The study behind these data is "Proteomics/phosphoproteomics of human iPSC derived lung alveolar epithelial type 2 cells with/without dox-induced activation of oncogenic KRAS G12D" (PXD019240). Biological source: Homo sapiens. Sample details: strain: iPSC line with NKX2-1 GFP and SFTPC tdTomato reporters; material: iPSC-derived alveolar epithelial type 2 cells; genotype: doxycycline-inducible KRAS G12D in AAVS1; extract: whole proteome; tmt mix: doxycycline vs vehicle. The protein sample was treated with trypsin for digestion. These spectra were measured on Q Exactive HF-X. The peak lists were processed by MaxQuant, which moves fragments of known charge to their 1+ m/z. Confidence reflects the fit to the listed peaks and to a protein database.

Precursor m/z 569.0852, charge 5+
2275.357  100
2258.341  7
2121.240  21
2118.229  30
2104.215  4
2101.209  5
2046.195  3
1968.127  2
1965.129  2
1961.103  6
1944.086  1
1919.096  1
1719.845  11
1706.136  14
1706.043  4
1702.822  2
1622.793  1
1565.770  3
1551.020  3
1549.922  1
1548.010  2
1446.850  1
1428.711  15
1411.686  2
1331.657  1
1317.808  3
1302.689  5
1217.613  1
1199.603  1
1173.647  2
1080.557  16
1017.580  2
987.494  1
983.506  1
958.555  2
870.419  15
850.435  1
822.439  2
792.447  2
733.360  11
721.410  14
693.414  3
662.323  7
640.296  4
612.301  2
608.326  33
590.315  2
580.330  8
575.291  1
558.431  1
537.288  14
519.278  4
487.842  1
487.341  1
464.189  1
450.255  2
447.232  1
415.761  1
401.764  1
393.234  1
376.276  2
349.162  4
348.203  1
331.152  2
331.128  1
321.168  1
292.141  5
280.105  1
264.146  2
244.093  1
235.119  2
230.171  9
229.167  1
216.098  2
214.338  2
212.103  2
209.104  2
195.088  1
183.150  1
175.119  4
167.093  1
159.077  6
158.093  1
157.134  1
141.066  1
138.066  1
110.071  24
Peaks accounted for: 175.119 (y1 +R), 447.232 (y4 +NSA), 575.291 (y5 +Q), 662.323 (y6 +S), 733.360 (y7 +A), 870.419 (y8 +H), 983.506 (y9 +L), 1080.557 (y10 +P), 1217.613 (y11 +H), 1331.657 (y12 +N), 1428.711 (y13 +P), 1565.770 (y14 +H), 1622.793 (y15 +G), 1719.845 (y16 +P), 612.301 (y17^3 +D), 393.234 (b1 +[+229.1629]-Y), 450.255 (b2 +G), 537.288 (b3 +S), 608.326 (b4 +A), 721.410 (b5 +L), 792.447 (b6 +A), 158.093 (y1-NH3), 1199.603 (y11-H2O), 1411.686 (y13-NH3), 1702.822 (y16-NH3), 519.278 (b3-H2O), 590.315 (b4-H2O), 580.330 (a4), 693.414 (a5), 216.098 (internal GSA), 244.093 (internal AGD), 292.141 (internal PGH), 331.128 (internal SAGD), 348.203 (internal HPL), 349.162 (internal HPN), 640.296 (internal PGHPNH), 110.071 (H immonium), 230.171 (whole tag)
What it could be: {"[+229.1629]-YGSALASAGDPGHPNHPLHASQNSAR": "near certain, 99%"}
PTMs: a TMT 6/10/11-plex tag on the N-terminus
Calculated monoisotopic mass: 2840.3905 Da
Mass error: -0.3 ppm
Cleavages seen: 21 of 25
Protein's organism: Homo sapiens
Measured neutral mass: 2840.390 Da
Order not shown by the fragments: S7-G9, N23-A25